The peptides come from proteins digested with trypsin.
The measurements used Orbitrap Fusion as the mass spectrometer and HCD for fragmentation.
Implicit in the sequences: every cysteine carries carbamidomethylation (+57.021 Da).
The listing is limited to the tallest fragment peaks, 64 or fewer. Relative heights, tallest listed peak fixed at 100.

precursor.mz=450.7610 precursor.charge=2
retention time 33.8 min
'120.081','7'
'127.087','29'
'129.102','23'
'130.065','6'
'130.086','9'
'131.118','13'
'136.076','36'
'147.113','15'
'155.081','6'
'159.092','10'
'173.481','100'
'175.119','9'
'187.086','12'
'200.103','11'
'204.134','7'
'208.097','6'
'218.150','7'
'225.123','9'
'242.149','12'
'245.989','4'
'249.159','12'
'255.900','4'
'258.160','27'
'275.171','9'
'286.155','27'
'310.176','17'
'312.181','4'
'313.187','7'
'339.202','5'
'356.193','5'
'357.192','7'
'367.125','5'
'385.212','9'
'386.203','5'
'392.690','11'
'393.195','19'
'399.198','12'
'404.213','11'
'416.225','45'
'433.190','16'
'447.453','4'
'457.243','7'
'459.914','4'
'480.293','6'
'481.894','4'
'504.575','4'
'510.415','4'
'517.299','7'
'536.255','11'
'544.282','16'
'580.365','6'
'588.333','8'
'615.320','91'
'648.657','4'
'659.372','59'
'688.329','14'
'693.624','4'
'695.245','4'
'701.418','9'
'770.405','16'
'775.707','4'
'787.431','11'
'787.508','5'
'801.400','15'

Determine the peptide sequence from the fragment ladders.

With a charge of 2+, the precursor at m/z 450.7610 amounts to 899.507 Da as a neutral molecule.

y ladder, read from the C-terminal end, beginning with water plus a proton (19.018):
y1 147.113: +128.095 = K
y2 204.134: +57.021 = G
y3 275.171: +71.037 = A
y4 404.213: +129.042 = E
y5 517.299: +113.086 = L/I
y6 588.333: +71.034 = A
y7 659.372: +71.039 = A
y8 787.431: +128.059 = Q
From the last y ion to the intact peptide (MH+): 113.08 = L/I

b fragments, read from the N-terminus, starting with one proton (1.007):
b2 242.149: +241.142 = a gap (could be L/I + Q, in either order)
b3 313.187: +71.038 = A

This spectrum was matched to IQAAIEAGK, which has a computed mass of 899.508 Da. The ladders do not distinguish L from I.

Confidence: 0.99
Fragment annotation: [(129.102, "y(1)-H2O"), (130.086, "y(1)-NH3"), (147.113, "y(1)"), (204.134, "y(2)"), (225.123, "b(2)-NH3"), (242.149, "b(2)"), (275.171, "y(3)"), (286.155, "y(6)-NH3^2"), (313.187, "b(3)"), (385.212, "y(8)-H2O^2"), (386.203, "y(4)-H2O"), (404.213, "y(4)"), (517.299, "y(5)"), (588.333, "y(6)"), (659.372, "y(7)"), (770.405, "y(8)-NH3"), (787.431, "y(8)")]
Likely also present: VWAQPGSR (2+), giving y(1) 175.119, b(3) 357.192, y(4) 416.225, y(5) 544.282, y(6) 615.320, y(7) 801.400